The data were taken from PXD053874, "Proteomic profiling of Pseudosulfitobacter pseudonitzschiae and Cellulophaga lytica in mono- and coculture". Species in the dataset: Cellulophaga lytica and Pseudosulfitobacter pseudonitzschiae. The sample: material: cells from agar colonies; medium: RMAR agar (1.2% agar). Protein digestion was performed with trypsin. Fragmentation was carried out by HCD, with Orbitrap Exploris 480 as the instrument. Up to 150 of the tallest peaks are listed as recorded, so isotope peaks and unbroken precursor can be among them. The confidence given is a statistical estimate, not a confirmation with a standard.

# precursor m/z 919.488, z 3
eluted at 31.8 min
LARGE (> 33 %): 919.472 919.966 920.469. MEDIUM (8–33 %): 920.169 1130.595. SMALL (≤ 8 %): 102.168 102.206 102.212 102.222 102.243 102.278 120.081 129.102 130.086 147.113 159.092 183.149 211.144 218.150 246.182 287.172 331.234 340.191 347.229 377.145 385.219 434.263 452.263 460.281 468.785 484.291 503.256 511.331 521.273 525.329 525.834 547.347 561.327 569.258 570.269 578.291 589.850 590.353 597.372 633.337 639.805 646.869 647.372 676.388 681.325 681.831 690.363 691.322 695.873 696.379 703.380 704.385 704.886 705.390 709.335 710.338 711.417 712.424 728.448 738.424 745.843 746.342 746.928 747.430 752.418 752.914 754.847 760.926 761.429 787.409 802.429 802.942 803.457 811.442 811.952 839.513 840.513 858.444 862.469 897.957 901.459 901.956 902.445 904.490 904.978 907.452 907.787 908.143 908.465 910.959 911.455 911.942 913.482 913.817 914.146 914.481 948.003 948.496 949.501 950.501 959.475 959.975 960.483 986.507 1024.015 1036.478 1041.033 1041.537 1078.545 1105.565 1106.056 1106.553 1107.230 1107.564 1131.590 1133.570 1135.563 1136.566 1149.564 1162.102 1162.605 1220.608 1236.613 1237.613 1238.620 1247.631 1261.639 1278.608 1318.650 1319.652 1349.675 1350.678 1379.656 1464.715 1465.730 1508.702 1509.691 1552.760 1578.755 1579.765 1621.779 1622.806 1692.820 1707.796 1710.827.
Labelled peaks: 129.10 is y1-H2O | 130.09 is y1-NH3 | 147.11 is y1 | 159.09 is imm. W | 183.15 is internal-PI-CO | 211.14 is internal-PI | 246.18 is y2 | 347.23 is y3 | 385.22 is b3 | 434.26 is y4 | 468.79 is b8^2 | 484.29 is b4 | 525.33 is b9^2 | 525.83 is b9^2 13C | 547.35 is y5 | 569.26 is internal-PIEND | 589.85 is b10^2 | 590.35 is b10^2 13C | 597.37 is b5 | 646.87 is b11^2 | 647.37 is b11^2 13C | 676.39 is y6 | 695.87 is b12-NH3^2 | 696.38 is b12-NH3^2 13C | 704.39 is b12^2 | 704.89 is b12^2 13C | 705.39 is b12^2 13C2 | 711.42 is b6 | 712.42 is b6 13C | 752.42 is b13-NH3^2 | 752.91 is b13-NH3^2 13C | 760.93 is b13^2 | 761.43 is b13^2 13C | 802.94 is b14-NH3^2 | 811.44 is b14^2 | 839.51 is b7 | 840.51 is b7 13C | 862.47 is y7 | 901.96 is y16-H2O^2 | 902.45 is y16-NH3^2 | 904.49 is b16^2 | 910.96 is y16^2 | 911.46 is y16^2 13C | 913.48 is prec-H2O^3 | 913.82 is prec-H2O^3 13C | 914.15 is prec-H2O^3 13C2 | 914.48 is prec-H2O^3 13C3 | 948.00 is b17^2 | 949.50 is y8 | 950.50 is y8 13C | 959.48 is y17^2 | 959.98 is y17^2 13C | 960.48 is y17^2 13C2 | 1041.03 is b18^2 | 1041.54 is b18^2 13C | 1078.55 is y9 | 1105.57 is b19^2 | 1135.56 is y10 | 1136.57 is y10 13C | 1162.10 is b20^2 | 1162.61 is b20^2 13C | 1236.61 is y11 | 1237.61 is y11 13C | 1238.62 is y11 13C2 | 1247.63 is b22-NH3^2 | 1464.72 is y13 | 1578.76 is y14 | 1579.77 is y14 13C | 1707.80 is y15
Call: LRDVLNKPIENDITGESWELSTVK, probability 0.99
Modifications: none; Molecular formula: C121H198N32O41; Theoretical neutral mass: 2755.4392 Da; Intensity explained: 28%; Bonds covered: 21 of 23; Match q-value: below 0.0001; From protein: Phosphohexomutase (Celly_0511, F0RA17); Protein positions: 20-43; Observed mass: 2755.442 Da; Residues whose order the peaks leave open: L1-D3